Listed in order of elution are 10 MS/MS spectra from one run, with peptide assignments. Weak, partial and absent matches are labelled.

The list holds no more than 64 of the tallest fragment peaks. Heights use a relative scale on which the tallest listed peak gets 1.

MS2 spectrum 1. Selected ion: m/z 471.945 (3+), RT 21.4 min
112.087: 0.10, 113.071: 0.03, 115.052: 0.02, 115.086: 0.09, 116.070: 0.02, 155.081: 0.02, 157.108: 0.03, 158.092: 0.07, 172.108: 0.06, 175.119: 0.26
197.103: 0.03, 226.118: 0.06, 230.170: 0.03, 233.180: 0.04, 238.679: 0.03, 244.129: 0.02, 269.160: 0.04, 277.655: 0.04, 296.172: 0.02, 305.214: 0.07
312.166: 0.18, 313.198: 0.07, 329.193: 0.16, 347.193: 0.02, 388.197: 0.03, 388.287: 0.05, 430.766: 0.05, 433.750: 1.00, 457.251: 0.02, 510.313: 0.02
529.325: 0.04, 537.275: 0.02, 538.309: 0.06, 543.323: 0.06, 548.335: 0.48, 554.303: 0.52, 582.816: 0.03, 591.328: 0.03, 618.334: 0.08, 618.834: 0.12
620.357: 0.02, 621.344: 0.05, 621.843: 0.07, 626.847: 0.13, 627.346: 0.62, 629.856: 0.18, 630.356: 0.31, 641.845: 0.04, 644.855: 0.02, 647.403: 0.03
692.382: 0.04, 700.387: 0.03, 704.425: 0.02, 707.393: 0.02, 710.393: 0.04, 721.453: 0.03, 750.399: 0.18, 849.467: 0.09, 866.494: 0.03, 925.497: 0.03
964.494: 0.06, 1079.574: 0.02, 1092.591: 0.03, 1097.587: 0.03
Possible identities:
1. K[TMTpro]DVGRPQPGR [50%]
2. [TMTpro]-KDVGRPQPGR [40%]
Localization is not certain.
Organism: Homo sapiens
Peak assignments for the first candidate:
imm R-NH3	112.087
internal-PG	155.081
y1-H2O	157.108
y1-NH3	158.092
y1	175.119
internal-PQ	226.118
y5++	277.655
cleaved tag	305.214
y3-NH3	312.166
internal-VGR	313.198
y3	329.193
y6-NH3++	347.193
b5++	430.766
y8++	433.750
y4	457.251
y5-NH3	537.275
b7++	543.323
b2	548.335
y5	554.303
b9++	620.357
b3	647.403
b4	704.425
y7-NH3	750.399
y8-NH3	849.467
y8	866.494
y9-NH3	964.494

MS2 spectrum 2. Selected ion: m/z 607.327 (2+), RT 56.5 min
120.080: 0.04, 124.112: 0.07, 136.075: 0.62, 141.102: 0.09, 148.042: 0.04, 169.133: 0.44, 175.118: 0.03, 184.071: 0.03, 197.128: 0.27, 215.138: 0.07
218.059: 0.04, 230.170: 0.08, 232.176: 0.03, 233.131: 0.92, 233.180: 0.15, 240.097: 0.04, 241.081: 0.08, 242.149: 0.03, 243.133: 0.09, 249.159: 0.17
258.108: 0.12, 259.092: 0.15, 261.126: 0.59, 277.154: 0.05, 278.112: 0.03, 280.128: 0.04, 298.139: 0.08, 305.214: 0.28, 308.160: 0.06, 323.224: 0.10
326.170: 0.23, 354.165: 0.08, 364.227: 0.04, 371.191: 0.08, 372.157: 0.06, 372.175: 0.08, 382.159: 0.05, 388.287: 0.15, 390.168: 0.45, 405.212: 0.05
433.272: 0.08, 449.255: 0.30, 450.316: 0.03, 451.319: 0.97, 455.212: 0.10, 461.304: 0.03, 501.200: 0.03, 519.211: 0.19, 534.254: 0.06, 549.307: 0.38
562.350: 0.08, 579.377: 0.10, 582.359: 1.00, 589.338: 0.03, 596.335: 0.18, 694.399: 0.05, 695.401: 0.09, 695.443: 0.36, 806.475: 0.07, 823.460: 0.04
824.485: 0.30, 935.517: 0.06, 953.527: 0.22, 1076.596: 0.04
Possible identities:
1. M[Oxidation]LEEIMK[TMTpro] [99%]
Explained intensity: 61%; Bonds covered: 5 of 6; Organism: Homo sapiens; Stretches of unproven order: M1-L2
Peak assignments:
b2-CH4SO	197.128
internal-LE-CO	215.138
a2	233.131
internal-EE-H2O	241.081
internal-LE	243.133
internal-EE	259.092
b2	261.126
cleaved tag	305.214
b3-CH4SO	326.170
internal-LEE-H2O	354.165
b3-H2O	372.157
internal-LEE	372.175
b3	390.168
y1	451.319
b4-CH4SO	455.212
b4-H2O	501.200
b4	519.211
y2	582.359
y3	695.443
y4-H2O	806.475
y4	824.485
y5-H2O	935.517
y5	953.527

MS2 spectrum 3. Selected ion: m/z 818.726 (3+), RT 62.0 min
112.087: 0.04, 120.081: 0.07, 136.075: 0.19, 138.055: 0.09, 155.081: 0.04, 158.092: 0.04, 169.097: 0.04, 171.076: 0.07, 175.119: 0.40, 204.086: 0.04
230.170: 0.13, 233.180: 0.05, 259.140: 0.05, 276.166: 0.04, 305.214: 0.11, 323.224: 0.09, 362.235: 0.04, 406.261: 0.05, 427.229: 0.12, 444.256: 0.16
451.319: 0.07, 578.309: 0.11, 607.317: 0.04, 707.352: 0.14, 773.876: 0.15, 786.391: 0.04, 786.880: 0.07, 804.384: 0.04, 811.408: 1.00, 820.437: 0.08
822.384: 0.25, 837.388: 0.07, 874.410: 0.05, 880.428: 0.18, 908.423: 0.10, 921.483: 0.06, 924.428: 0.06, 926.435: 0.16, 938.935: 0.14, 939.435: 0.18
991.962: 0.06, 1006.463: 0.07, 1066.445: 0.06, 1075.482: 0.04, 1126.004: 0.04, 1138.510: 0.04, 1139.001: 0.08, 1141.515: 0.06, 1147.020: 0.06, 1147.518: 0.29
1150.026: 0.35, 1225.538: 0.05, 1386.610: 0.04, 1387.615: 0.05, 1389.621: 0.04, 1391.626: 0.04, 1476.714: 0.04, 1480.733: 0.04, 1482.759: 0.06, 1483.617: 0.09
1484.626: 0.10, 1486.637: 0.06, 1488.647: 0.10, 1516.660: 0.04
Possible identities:
1. [TMTpro]-TGDEITYQC[Carbamidomethyl]RN[Deamidated]GFYPATR [99%]
Explained intensity: 56%; Bonds covered: 11 of 17; Organism: Homo sapiens; Stretches of unproven order: G2-D3, Y7-R10, G12-F13, P15-A16
Peak assignments:
imm R-NH3	112.087
imm F	120.081
imm Y	136.075
y1-NH3	158.092
internal-PA	169.097
y1	175.119
y2-NH3	259.140
y2	276.166
cleaved tag	305.214
b1	406.261
y4-NH3	427.229
y4	444.256
b3	578.309
y5	607.317
b4	707.352
y7	811.408
b5	820.437
b11++	822.384
y14++	874.410
y8-H2O	908.423
b6	921.483
b13++	924.428
y8	926.435
y15++	938.935
y15++ iso1	939.435
y10-NH3	1225.538
y12-NH3	1516.660

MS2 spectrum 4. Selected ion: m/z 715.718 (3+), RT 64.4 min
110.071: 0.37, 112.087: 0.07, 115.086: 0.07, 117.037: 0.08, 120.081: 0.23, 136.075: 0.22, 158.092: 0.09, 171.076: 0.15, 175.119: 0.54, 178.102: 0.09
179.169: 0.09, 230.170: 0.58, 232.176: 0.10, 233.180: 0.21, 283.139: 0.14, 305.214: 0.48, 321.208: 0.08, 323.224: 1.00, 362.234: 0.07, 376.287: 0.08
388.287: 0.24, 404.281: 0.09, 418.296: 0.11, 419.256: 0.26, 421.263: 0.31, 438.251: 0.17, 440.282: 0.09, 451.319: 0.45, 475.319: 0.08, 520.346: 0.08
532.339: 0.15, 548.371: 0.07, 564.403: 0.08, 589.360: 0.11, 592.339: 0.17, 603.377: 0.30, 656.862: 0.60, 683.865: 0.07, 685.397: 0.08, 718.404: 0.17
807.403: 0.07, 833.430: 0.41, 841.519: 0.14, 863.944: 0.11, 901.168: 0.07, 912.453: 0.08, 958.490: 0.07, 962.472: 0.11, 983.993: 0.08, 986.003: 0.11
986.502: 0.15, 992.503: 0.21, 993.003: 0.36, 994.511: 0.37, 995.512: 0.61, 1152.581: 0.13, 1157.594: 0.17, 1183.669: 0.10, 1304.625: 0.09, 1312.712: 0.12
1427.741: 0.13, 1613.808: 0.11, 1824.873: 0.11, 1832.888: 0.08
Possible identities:
1. [TMTpro]-NIGEN[Deamidated]EGGIDK[TMTpro]FSR [99%]
Explained intensity: 37%; Bonds covered: 8 of 13; Organism: Homo sapiens; Stretches of unproven order: G7-D10, K11-S13
Peak assignments:
imm R-NH3	112.087
imm F	120.081
y1-NH3	158.092
y1	175.119
cleaved tag	305.214
b1	419.256
y4++	421.263
b2	532.339
b3	589.360
y8++	592.339
y9++	656.862
b4	718.404
y12++	807.403
b5	833.430
y4	841.519
y13++	863.944
b6	962.472
y8	1183.669
b10	1304.625
y9	1312.712
y10	1427.741
y12	1613.808

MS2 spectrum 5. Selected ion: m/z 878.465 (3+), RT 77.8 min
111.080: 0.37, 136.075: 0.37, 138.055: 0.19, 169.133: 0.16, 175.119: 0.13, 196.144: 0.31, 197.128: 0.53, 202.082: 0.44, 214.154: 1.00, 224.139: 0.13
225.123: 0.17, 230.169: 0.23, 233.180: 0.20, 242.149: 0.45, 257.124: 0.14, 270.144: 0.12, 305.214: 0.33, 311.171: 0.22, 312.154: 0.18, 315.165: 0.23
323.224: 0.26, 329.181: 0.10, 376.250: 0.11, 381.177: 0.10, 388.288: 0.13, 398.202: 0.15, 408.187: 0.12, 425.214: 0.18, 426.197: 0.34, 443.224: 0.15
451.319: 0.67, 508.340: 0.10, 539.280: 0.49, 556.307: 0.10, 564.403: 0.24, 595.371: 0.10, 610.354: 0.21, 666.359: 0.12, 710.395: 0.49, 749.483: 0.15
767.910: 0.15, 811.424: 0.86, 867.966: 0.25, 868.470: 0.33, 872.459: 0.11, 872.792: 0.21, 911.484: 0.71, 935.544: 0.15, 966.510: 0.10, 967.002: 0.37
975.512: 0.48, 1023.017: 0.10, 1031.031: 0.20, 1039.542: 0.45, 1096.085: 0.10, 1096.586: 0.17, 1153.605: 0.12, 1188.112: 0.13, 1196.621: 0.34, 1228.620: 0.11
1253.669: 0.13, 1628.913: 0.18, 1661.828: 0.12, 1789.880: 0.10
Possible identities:
1. QISNLQQSISDAEQRGENALK[TMTpro] [99%]
Explained intensity: 72%; Bonds covered: 15 of 20; Organism: Homo sapiens; Stretches of unproven order: Q1-I2, A12-E13, Q14-R15, G16-E17, N18-A19
Peak assignments:
internal-SN	202.082
a2	214.154
b2-H2O	224.139
b2-NH3	225.123
b2	242.149
internal-QQ	257.124
cleaved tag	305.214
b3-H2O	311.171
b3-NH3	312.154
internal-ISN	315.165
b3	329.181
b4-H2O	425.214
b4-NH3	426.197
b4	443.224
y1	451.319
b5-NH3	539.280
b5	556.307
y2	564.403
y8++	610.354
b6-H2O	666.359
y10++	710.395
y4	749.483
y11++	767.910
y12++	811.424
y13++	867.966
y13++ iso1	868.470
prec-H2O+++	872.459
prec-NH3+++	872.792
y14++	911.484
y6	935.544
y15-H2O++	966.510
y15-NH3++	967.002
y15++	975.512
y16-NH3++	1031.031
y16++	1039.542
y17++	1096.085
y17++ iso1	1096.586
y19-NH3++	1188.112
y19++	1196.621

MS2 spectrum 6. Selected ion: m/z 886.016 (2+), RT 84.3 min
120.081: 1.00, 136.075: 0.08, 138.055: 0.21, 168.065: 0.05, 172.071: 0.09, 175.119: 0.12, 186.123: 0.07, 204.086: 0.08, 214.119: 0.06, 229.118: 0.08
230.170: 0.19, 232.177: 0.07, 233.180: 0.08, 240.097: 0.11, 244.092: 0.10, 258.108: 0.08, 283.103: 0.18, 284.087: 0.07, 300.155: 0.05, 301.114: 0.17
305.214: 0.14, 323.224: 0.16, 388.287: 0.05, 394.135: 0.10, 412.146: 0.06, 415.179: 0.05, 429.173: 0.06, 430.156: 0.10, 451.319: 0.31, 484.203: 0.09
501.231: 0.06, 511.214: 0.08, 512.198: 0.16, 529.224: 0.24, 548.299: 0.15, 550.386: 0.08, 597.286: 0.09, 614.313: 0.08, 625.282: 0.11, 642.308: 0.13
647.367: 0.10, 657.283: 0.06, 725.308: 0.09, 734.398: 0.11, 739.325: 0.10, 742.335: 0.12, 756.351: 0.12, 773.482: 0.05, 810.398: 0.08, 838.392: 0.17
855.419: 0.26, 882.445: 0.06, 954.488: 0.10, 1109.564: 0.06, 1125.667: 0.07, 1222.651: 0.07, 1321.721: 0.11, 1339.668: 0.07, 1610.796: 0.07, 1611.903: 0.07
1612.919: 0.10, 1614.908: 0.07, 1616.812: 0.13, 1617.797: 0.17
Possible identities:
1. [TMTpro]-N[Deamidated]QVSLTC[Carbamidomethyl]LVK[TMTpro] [45%]
2. [TMTpro]-NQ[Deamidated]VSLTC[Carbamidomethyl]LVK[TMTpro] [30%]
Localization is not certain.
Peak assignments for the first candidate:
cleaved tag	305.214
y1	451.319
b2	548.299
y2	550.386
b3	647.367
b4	734.398

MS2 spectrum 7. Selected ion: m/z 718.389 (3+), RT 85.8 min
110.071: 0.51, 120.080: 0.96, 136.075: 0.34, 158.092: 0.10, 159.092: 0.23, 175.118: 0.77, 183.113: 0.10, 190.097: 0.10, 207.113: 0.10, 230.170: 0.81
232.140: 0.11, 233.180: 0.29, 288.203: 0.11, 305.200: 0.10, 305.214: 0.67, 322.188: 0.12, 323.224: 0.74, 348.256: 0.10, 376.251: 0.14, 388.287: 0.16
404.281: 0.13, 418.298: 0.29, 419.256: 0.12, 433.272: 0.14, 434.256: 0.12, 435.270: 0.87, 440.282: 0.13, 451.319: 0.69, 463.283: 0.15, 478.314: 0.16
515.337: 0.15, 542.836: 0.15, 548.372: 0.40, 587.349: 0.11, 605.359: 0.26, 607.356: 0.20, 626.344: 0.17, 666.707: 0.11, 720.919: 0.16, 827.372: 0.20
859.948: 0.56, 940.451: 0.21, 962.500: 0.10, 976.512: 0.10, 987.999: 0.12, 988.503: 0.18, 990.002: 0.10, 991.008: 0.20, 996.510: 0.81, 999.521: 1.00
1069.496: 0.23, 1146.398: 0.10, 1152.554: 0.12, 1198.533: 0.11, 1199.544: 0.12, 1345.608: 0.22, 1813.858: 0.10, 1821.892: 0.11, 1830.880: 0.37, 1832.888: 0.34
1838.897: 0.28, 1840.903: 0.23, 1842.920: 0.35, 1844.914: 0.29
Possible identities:
1. [TMTpro]-AK[TMTpro]FEELNM[Dioxidation]DLFR [90%]
Explained intensity: 34%; Bonds covered: 10 of 11; Organism: Homo sapiens; Stretches of unproven order: M8-D9
Peak assignments:
imm F	120.080
y1-NH3	158.092
y1	175.118
cleaved tag	305.214
y2	322.188
a1	348.256
b1	376.251
y3	435.270
b3++	478.314
b4++	542.836
b5++	607.356
b7++	720.919
y6	827.372
b9++	859.948
y7	940.451
y8	1069.496
y9	1198.533
y9 iso1	1199.544
y10	1345.608

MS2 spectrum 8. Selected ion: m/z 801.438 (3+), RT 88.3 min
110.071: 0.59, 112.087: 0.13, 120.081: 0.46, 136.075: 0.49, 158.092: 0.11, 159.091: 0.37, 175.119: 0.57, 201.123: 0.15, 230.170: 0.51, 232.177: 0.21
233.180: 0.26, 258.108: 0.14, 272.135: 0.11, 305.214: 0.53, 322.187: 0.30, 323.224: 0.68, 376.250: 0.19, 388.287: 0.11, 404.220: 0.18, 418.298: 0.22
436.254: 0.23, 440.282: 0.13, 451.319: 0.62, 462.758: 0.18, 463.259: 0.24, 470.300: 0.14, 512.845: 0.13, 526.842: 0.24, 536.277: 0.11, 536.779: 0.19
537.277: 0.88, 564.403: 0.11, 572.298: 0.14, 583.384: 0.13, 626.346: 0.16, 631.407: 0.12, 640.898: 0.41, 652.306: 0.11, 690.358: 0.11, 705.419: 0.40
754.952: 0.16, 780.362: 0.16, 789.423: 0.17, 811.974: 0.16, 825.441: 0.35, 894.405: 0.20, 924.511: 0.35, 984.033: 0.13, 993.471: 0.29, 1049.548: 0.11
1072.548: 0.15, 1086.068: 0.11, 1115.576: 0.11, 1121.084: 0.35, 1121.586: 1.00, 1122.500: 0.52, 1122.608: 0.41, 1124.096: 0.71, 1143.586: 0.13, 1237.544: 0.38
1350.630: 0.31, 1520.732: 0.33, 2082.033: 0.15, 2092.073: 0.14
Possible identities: no peptide assigned

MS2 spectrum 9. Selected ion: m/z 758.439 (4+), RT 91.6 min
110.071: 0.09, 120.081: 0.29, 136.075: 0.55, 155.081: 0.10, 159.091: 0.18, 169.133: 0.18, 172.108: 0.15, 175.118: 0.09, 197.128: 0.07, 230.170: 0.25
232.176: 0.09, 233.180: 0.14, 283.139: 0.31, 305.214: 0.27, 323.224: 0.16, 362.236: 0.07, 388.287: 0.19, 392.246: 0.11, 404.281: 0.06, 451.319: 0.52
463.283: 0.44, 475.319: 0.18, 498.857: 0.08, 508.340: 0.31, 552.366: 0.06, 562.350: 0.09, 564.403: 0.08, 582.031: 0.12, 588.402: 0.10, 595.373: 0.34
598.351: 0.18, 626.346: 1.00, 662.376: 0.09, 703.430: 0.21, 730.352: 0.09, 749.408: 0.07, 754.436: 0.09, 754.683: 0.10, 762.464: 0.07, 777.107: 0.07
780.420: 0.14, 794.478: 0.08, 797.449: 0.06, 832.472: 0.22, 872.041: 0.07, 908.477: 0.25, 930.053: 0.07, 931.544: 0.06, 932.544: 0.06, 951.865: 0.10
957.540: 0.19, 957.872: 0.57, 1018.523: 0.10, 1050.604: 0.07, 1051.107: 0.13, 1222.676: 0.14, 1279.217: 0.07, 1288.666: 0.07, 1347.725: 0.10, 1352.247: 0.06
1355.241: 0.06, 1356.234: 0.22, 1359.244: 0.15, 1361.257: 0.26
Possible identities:
1. [TMTpro]-GLIDEVNQDFTN[Deamidated]RINK[TMTpro]LK[TMTpro] [50%]
2. [TMTpro]-GLIDEVNQDFTNRIN[Deamidated]K[TMTpro]LK[TMTpro] [45%]
Localization is not certain.
Organism: Homo sapiens
Peak assignments for the first candidate:
imm F	120.081
cleaved tag	305.214
b1	362.236
y1	451.319
b2	475.319
y3++	498.857
y2	564.403
b3	588.402
b4	703.430
b5	832.472
y9++	872.041
b6	931.544
b6 iso1	932.544
y12++	1050.604
y12++ iso1	1051.107
b9	1288.666

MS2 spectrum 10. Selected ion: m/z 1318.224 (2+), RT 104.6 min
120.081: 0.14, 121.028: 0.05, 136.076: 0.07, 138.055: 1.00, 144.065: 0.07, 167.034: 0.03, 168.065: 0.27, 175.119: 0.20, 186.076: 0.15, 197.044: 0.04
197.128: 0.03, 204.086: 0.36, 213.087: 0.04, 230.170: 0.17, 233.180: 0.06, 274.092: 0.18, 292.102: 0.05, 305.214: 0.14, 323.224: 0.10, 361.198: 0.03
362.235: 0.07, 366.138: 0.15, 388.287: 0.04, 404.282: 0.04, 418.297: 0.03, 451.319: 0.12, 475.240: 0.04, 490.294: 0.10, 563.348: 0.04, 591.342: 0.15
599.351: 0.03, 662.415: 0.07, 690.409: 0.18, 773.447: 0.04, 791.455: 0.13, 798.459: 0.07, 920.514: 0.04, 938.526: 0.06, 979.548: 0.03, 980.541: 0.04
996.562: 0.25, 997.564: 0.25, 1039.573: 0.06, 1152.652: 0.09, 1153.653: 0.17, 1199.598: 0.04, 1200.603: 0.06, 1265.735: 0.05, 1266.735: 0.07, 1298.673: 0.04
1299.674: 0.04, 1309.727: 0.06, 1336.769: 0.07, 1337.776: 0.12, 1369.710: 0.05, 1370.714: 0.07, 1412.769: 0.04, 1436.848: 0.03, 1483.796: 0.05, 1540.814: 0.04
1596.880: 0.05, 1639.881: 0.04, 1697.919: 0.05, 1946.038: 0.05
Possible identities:
1. [TMTpro]-GQTVTFTC[Carbamidomethyl]VAIGVPTPIINWR isolated at M+1 [99%]
Explained intensity: 45%; Bonds covered: 16 of 20; Organism: Homo sapiens; Stretches of unproven order: G12-V13, P14-T15, P16-I18
Peak assignments:
imm F	120.081
y1	175.119
cleaved tag	305.214
y2	361.198
b1	362.235
y3	475.240
b2	490.294
a3	563.348
b3	591.342
a4	662.415
b4	690.409
b5-H2O	773.447
b5	791.455
y6	798.459
b6-H2O	920.514
b6	938.526
y8	996.562
y8 iso1	997.564
b7	1039.573
y10	1152.652
y10 iso1	1153.653
b8	1199.598
b8 iso1	1200.603
y11	1265.735
y11 iso1	1266.735
b9	1298.673
b9 iso1	1299.674
y12	1336.769
y12 iso1	1337.776
b10	1369.710
b10 iso1	1370.714

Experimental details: The sample material stems from Homo sapiens. Digestion of the proteins employed trypsin. Which instrument and fragmentation? Orbitrap Exploris 480 and HCD.